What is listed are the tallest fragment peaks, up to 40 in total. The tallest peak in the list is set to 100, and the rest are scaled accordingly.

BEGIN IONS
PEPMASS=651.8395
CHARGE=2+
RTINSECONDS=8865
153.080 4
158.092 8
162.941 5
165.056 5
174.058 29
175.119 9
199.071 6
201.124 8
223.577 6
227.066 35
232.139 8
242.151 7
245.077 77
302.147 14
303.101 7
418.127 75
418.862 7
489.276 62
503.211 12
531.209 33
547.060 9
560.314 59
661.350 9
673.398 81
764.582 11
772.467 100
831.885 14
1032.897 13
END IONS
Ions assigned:
- y1+ +R, 175.119
- y2+ +G, 232.139
- y5+ +GIS, 489.276
- y6+ +A, 560.314
- y7+ +I, 673.398
- y8+ +V, 772.467
- b1+ +[+42.0106]-M, 174.058
- b2+ +E, 303.101
- b3+ +D, 418.127
- b4+ +I, 531.209
- y1-NH3+, 158.092
- y3-NH3+, 302.147
- IS internal, 201.124
- ED-H2O internal, 227.066
- IAG internal, 242.151
- ED internal, 245.077
First choice: [+42.0106]-MEDIVIAGISGR
Conf.: very high
Modifications: acetylation on the N-terminus
Formula: C55H95N15O19S
Calculated monoisotopic mass: 1301.6649 Da
Intensity explained: 86%
Bonds covered: 9 of 11
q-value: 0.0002

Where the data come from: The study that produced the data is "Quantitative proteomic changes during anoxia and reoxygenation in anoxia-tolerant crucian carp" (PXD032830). The sample: organism: Carassius carassius. The peptides come from proteins digested with trypsin. The instrument in this experiment was Q Exactive.